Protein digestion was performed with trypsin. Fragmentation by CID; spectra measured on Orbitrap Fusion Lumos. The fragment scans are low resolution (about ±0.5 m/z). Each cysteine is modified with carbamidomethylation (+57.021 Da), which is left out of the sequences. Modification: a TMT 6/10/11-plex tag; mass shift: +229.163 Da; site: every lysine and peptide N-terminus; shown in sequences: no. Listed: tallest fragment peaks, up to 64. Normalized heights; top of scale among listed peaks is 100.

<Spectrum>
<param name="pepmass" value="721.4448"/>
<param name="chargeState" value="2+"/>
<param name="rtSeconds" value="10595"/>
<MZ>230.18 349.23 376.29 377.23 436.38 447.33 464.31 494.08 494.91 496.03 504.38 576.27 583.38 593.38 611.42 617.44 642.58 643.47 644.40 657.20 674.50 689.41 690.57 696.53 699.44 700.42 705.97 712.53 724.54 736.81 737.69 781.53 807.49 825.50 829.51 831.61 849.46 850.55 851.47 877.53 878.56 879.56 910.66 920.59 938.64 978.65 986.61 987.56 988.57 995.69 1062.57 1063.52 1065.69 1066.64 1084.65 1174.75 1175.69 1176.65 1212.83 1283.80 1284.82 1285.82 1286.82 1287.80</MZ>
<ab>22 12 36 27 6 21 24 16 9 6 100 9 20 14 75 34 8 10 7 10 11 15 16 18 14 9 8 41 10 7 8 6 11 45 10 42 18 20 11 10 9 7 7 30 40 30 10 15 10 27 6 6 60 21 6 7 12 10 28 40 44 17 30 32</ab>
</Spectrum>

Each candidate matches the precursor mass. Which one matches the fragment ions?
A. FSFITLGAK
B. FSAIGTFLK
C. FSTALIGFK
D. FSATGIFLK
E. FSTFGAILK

Choose A, FSFITLGAK.

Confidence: high
Peak annotations: {"349.23": "a1", "376.29": "y1", "377.23": "b1", "436.38": "a2", "447.33": "y2", "464.31": "b2", "504.38": "y3", "583.38": "a3", "593.38": "b3-H2O", "611.42": "b3", "617.44": "y4", "712.53": "parent-H2O++", "724.54": "b4", "807.49": "b5-H2O", "825.50": "b5", "831.61": "y6", "910.66": "a6", "920.59": "b6-H2O", "938.64": "b6", "978.65": "y7", "995.69": "b7", "1065.69": "y8"}